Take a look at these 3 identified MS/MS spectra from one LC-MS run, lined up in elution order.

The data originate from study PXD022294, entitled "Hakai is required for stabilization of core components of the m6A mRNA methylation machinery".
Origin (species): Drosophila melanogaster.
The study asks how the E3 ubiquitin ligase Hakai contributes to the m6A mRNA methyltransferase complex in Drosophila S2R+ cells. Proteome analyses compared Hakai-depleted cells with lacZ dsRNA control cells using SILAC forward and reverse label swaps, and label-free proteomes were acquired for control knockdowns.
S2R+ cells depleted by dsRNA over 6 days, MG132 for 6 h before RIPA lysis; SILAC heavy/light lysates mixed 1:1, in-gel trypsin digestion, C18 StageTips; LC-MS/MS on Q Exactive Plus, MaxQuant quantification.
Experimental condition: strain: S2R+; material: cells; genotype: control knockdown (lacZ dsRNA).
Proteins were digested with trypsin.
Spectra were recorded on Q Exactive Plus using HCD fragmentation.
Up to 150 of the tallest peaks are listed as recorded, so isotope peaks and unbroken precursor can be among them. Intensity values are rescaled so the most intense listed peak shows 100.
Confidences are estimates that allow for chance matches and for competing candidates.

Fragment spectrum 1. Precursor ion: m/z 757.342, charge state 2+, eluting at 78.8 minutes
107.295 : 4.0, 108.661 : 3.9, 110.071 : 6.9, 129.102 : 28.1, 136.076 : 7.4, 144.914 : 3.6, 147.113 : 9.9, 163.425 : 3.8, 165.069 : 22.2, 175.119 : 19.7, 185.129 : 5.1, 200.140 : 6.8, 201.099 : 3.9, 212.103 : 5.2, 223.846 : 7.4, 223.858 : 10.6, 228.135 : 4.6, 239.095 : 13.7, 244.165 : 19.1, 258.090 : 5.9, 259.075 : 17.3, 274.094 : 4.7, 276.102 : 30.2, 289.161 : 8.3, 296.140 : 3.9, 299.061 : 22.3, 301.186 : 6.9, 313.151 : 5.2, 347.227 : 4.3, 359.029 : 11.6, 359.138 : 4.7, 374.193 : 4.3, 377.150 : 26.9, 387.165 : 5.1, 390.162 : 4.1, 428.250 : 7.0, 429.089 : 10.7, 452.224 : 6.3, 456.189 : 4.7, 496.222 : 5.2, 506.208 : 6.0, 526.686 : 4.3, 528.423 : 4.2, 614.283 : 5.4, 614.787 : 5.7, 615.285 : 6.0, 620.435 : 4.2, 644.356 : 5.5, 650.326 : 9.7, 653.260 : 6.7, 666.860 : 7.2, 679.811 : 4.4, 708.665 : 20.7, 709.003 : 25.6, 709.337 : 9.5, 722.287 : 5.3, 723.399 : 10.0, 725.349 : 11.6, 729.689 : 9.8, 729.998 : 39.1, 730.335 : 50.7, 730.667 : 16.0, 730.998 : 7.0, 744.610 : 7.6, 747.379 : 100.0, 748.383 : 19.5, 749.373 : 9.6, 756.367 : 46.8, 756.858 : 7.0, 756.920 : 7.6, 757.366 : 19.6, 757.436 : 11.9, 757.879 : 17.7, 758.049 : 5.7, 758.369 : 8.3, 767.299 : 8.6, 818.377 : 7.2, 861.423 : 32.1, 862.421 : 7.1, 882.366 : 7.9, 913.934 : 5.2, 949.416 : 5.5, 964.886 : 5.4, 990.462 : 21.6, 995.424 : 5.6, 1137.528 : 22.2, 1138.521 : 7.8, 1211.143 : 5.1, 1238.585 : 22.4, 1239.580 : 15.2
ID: M(+15.99)QTFENPPTYNR
Conf.: 0.99
Lower-ranked matches: none in contention
Elemental formula: C65H96N18O22S
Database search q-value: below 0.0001
Protein match: V-type proton ATPase subunit a (Vha100-1, Q9XZ10)
Taxon: Drosophila melanogaster
Residues the ladder does not order: M1-Q2, P8-T9
Annotation: {"747.38": "y6", "861.42": "y7", "276.10": "b2", "377.15": "b3", "1238.59": "y10", "1137.53": "y9", "990.46": "y8", "175.12": "y1", "748.38": "y6 M+1", "259.08": "b2-NH3", "1239.58": "y10 M+1", "650.33": "y5", "767.30": "b6", "289.16": "y2", "136.08": "imm. Y", "862.42": "y7 M+1", "653.26": "b5", "452.22": "y3", "506.21": "b4-H2O", "258.09": "b2-H2O", "313.15": "b3-CH4SO", "212.10": "b2-CH4SO", "359.14": "b3-H2O", "374.19": "y6²⁺"}

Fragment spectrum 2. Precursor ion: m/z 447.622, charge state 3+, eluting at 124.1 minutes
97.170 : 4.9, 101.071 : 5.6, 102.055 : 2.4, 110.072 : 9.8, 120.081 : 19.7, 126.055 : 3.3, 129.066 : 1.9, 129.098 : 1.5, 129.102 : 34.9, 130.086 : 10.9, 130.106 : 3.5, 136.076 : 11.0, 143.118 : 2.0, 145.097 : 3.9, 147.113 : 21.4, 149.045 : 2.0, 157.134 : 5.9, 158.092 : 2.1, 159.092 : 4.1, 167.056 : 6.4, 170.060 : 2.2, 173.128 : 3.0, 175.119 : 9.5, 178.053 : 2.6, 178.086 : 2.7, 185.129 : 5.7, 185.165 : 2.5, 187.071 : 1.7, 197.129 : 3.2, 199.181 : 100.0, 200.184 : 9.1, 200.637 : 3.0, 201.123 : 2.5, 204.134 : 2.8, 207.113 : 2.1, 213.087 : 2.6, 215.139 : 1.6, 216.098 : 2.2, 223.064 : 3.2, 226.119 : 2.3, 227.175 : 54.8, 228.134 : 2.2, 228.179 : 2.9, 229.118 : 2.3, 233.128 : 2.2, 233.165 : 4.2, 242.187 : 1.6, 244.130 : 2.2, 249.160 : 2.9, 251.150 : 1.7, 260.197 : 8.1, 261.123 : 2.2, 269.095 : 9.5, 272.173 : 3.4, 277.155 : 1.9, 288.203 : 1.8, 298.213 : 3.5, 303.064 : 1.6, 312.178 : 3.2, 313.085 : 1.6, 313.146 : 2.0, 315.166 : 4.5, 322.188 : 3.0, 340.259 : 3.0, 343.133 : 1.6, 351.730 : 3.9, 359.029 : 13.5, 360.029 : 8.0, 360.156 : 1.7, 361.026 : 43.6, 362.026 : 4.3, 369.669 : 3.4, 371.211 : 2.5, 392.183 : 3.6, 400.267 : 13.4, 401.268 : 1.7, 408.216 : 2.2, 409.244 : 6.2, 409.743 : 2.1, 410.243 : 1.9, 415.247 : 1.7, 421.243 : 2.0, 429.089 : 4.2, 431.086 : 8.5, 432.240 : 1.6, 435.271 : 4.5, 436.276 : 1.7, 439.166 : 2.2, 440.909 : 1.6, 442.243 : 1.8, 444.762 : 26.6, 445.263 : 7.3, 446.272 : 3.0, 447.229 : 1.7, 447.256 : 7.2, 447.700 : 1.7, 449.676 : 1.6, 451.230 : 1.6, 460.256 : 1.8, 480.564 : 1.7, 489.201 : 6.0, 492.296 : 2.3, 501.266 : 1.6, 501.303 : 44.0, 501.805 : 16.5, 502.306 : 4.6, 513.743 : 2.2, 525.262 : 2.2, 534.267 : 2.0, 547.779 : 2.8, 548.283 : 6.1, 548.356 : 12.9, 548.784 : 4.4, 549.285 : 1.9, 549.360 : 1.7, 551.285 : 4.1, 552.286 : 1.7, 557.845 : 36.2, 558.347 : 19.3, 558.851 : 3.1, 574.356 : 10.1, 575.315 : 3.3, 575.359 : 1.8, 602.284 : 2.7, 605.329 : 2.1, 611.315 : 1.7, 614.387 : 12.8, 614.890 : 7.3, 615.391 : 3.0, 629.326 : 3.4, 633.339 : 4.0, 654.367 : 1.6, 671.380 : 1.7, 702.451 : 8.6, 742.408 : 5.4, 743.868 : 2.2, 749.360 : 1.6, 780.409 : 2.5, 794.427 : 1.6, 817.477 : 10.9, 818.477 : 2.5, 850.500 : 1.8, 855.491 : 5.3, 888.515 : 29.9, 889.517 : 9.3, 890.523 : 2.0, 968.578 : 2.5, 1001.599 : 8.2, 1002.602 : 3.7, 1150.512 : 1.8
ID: LLILADKSQVLK
Conf.: 0.99
Lower-ranked matches: none in contention
Elemental formula: C62H113N15O17
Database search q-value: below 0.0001
Protein match: Bromodomain-containing protein homolog (Br140, Q7JVP4)
Taxon: Drosophila melanogaster
Residues the ladder does not order: S8-V10
Annotation: {"199.18": "a2", "227.18": "b2", "501.30": "y9²⁺", "557.85": "y10²⁺", "129.10": "y1-H2O", "888.52": "y8", "444.76": "y8²⁺", "147.11": "y1", "558.35": "y10²⁺ M+1", "501.81": "y9²⁺ M+1", "614.39": "y11²⁺", "817.48": "y7", "130.09": "y1-NH3", "574.36": "y5", "889.52": "y8 M+1", "200.18": "a2 M+1", "702.45": "y6", "1001.60": "y9", "260.20": "y2", "614.89": "y11²⁺ M+1", "445.26": "y8²⁺ M+1", "409.24": "y7²⁺", "157.13": "internal LA-CO", "185.13": "internal LA", "101.07": "imm. Q", "502.31": "y9²⁺ M+2", "315.17": "internal ADK", "351.73": "y6²⁺", "1002.60": "y9 M+1", "130.11": "y1-H2O M+1", "298.21": "internal ILA", "558.85": "y10²⁺ M+2", "615.39": "y11²⁺ M+2", "340.26": "b3", "228.18": "b2 M+1", "818.48": "y7 M+1", "492.30": "y9-H2O²⁺", "216.10": "internal SQ", "244.13": "internal DK", "228.13": "internal QV", "409.74": "y7²⁺ M+1", "890.52": "y8 M+2", "410.24": "y7²⁺ M+2", "575.36": "y5 M+1", "187.07": "internal AD", "242.19": "y2-H2O"}

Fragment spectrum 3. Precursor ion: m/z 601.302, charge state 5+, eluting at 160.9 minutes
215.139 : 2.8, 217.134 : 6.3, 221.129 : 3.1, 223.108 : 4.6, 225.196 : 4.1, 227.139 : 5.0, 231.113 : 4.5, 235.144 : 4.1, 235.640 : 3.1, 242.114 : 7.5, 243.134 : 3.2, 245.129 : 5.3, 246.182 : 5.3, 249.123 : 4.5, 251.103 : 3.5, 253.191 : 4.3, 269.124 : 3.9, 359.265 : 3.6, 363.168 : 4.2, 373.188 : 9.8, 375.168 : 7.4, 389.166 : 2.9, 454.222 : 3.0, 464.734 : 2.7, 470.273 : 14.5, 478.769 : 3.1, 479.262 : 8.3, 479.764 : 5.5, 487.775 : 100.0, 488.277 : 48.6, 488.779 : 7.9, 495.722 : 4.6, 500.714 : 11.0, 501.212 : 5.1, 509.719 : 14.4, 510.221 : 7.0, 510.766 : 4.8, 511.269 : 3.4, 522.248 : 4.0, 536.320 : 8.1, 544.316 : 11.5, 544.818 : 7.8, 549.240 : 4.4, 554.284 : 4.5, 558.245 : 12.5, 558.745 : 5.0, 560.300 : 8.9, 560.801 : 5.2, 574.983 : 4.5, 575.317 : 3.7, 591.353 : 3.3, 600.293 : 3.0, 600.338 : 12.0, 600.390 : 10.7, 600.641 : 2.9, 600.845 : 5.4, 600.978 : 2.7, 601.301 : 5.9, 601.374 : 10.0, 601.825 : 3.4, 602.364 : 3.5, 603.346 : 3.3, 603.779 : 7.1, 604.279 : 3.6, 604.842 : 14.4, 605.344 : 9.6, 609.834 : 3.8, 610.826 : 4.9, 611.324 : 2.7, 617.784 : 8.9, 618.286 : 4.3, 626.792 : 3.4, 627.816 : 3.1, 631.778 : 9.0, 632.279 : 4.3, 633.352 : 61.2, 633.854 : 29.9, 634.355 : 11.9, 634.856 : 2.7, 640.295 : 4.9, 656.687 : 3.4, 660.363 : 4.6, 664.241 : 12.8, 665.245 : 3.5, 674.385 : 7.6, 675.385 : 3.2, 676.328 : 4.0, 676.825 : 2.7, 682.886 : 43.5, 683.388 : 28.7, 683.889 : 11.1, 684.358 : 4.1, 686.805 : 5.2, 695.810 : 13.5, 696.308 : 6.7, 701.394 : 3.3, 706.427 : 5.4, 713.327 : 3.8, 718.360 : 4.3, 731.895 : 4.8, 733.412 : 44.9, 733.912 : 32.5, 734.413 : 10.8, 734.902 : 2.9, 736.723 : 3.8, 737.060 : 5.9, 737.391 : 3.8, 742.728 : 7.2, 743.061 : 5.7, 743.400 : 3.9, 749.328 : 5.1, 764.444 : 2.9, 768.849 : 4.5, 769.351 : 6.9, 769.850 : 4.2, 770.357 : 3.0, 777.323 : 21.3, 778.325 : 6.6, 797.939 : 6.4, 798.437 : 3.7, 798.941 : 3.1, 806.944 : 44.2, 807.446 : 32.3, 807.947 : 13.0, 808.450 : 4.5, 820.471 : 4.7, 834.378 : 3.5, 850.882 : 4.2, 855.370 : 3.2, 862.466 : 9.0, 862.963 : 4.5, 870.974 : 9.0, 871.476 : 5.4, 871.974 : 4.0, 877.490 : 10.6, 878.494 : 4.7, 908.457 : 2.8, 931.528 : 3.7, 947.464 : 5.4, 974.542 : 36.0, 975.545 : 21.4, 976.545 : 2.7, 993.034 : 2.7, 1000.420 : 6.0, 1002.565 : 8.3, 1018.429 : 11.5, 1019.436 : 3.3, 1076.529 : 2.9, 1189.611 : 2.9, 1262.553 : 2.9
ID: YSEM(+15.99)HIPGSPFQFTVGPLRDSGSHLVK
Conf.: 0.99
Lower-ranked matches: none in contention
Elemental formula: C135H204N36O40S
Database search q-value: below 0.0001
Residues the ladder does not order: Y1-S2, E3-H5, P7-S9, P17-H24, V26-K27
Annotation: {"633.35": "y12²⁺", "733.41": "y14²⁺", "806.94": "y15²⁺", "682.89": "y13²⁺", "733.91": "y14²⁺ M+1", "807.45": "y15²⁺ M+1", "633.85": "y12²⁺ M+1", "683.39": "y13²⁺ M+1", "777.32": "b6", "509.72": "b9²⁺", "604.84": "y11²⁺", "695.81": "b12²⁺", "807.95": "y15²⁺ M+2", "664.24": "b5", "558.25": "b10²⁺", "634.36": "y12²⁺ M+2", "1018.43": "b9", "683.89": "y13²⁺ M+2", "500.71": "b9-H2O²⁺", "734.41": "y14²⁺ M+2", "373.19": "internal PFQ", "605.34": "y11²⁺ M+1", "870.97": "y16²⁺", "631.78": "b11²⁺", "862.47": "y16-NH3²⁺", "242.11": "internal PGS", "742.73": "y21³⁺", "510.22": "b9²⁺ M+1", "769.35": "b13²⁺", "696.31": "b12²⁺ M+1", "778.33": "b6 M+1", "797.94": "y15-H2O²⁺", "217.13": "internal PF-CO", "1000.42": "b9-H2O", "601.30": "prec⁵⁺", "743.06": "y21³⁺ M+1", "871.48": "y16²⁺ M+1", "245.13": "internal PF", "246.18": "y2", "686.81": "b12-H2O²⁺", "501.21": "b9-H2O²⁺ M+1", "749.33": "a6", "558.75": "b10²⁺ M+1", "223.11": "a2", "808.45": "y15²⁺ M+3", "862.96": "y16-NH3²⁺ M+1", "249.12": "internal FT", "231.11": "internal FT-H2O", "549.24": "b10-H2O²⁺", "632.28": "b11²⁺ M+1", "769.85": "b13²⁺ M+1", "871.97": "y16²⁺ M+2", "743.40": "y21³⁺ M+2", "713.33": "b6-CH4SO", "798.44": "y15-H2O²⁺ M+1", "359.27": "y3", "251.10": "b2", "665.25": "b5 M+1", "1019.44": "b9 M+1", "221.13": "internal FT-CO", "798.94": "y15-H2O²⁺ M+2", "770.36": "b13²⁺ M+2", "389.17": "b6²⁺", "1262.55": "b11", "634.86": "y12²⁺ M+3", "993.03": "y18²⁺"}